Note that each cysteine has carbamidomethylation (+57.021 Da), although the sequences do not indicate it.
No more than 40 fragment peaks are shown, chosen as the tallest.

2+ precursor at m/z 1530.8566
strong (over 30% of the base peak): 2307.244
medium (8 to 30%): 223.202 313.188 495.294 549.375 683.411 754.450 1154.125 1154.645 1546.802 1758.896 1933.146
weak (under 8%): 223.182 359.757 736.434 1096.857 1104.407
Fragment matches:
| m/z | ion |
|---|---|
| 313.19 | b3+ |
| 495.29 | b5-H2O+ |
| 549.38 | int(PPLIK) |
| 683.41 | b7+ |
| 736.43 | b8-H2O+ |
| 754.45 | b8+ |
| 1154.13 | y22++ |
| 1546.80 | y15+ |
| 1758.90 | y17+ |
| 2307.24 | y22+ |
Peptide call: ALQLSLGAPPLIKPDGANTSIALAMLEVEK 60%

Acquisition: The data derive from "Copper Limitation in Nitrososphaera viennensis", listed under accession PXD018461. Source species: Nitrososphaera viennensis EN76. The sample: strain: EN76; material: cells; treatment: copper limitation (TETA chelator); time: 13 days; extract: TRIzol protein extract. Protease used: trypsin. Instrument = Q Exactive Plus. The peak lists were processed by MaxQuant, which moves fragments of known charge to their 1+ m/z.